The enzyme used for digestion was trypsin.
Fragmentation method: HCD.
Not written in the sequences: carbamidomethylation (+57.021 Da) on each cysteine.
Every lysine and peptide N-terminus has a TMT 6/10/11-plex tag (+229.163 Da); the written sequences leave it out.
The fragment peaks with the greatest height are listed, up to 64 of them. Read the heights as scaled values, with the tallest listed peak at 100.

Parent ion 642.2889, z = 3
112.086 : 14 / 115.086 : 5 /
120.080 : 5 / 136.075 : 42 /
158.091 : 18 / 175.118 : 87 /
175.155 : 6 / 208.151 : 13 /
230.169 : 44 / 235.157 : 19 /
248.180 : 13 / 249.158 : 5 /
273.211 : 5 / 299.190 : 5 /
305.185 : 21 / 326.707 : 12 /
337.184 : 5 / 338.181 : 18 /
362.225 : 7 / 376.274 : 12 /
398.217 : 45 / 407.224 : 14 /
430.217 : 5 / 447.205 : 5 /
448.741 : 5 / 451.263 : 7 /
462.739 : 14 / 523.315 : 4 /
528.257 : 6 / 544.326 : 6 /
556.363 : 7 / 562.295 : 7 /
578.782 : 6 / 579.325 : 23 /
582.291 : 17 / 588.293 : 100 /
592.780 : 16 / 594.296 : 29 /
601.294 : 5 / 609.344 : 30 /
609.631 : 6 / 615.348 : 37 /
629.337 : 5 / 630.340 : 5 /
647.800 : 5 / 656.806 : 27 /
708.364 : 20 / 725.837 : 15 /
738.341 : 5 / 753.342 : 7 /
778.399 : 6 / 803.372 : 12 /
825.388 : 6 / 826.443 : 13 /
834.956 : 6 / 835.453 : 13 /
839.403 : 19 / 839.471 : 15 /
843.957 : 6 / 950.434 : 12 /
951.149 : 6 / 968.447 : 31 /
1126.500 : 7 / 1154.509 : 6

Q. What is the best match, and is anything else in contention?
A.
  M(+15.99)RAS(+79.97)ADEMEQYLR [0.99]

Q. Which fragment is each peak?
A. imm(R-NH3) at 112.086, imm(Y) at 136.075, y(1)-NH3 at 158.091, y(1) at 175.118, intact tag at 230.169, b(4)-H3PO4++ at 337.184, b(6)-H3PO4++ at 430.217, y(3) at 451.263, y(4)-NH3 at 562.295, y(4) at 579.325, prec-H3PO4+++ at 609.631, y(5) at 708.364, y(12)-H3PO4++ at 725.837, y(6) at 839.403, y(7)-H2O at 950.434, y(7) at 968.447, y(9) at 1154.509